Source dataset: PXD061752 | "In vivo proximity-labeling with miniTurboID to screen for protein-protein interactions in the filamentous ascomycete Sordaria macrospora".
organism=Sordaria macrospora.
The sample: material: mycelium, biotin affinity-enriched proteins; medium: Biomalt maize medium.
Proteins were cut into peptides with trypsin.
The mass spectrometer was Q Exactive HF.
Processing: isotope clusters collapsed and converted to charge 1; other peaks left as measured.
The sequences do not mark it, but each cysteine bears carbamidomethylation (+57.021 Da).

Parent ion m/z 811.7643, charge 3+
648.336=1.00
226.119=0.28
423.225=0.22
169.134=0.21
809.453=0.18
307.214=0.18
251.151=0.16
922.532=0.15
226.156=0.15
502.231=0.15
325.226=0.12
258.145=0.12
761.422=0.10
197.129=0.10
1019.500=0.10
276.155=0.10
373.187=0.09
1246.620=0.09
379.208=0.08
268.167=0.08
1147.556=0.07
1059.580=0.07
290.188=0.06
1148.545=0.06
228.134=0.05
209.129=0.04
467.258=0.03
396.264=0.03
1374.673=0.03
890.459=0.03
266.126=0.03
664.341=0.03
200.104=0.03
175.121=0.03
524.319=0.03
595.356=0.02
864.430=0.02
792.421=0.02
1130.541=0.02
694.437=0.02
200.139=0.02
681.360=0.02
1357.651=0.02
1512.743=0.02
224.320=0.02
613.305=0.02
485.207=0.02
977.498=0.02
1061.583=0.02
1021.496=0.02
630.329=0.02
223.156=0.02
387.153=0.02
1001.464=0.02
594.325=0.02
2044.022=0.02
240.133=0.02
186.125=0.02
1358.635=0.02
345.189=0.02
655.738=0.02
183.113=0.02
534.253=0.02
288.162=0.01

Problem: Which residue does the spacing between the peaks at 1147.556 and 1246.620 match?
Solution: The gap amounts to 99.064; the matching residue is valine (V) at residue mass 99.068.

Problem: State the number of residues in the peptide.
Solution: A total of 21 residues.

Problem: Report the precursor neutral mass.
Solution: 2432.271 Da, obtained as 3 × (m/z − 1.00728).

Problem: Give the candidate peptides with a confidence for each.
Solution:
1) KPVAQAVDLHQVQEEIPQFEK: secure, 99%

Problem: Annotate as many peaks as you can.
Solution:
169.134  int. PV-CO
197.129  int. PV
200.104  int. AQ
200.139  int. QV-CO
209.129  b2-NH3
223.156  int. LH-CO
226.119  int. PQ
226.156  b2
228.134  int. QV
251.151  int. LH
258.145  y2-H2O
266.126  int. HQ
268.167  int. PVA
276.155  y2
307.214  b3-H2O
325.226  b3
373.187  int. PQF
379.208  int. LHQ
387.153  int. QEE
396.264  b4
423.225  y3
467.258  int. PVAQA
502.231  int. PQFE
524.319  b5
534.253  y4-NH3
594.325  b11++
595.356  b6
630.329  y5-H2O
648.336  y5
694.437  b7
761.422  y6
792.421  b8-NH3
809.453  b8
890.459  y7
922.532  b9
1019.500  y8
1059.580  b10
1130.541  y9-NH3
1147.556  y9
1246.620  y10
1357.651  y11-NH3
1374.673  y11

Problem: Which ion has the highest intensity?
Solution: The annotation at m/z 648.336 is y5, which stands for the last 5 residues (PQFEK), charge 1+.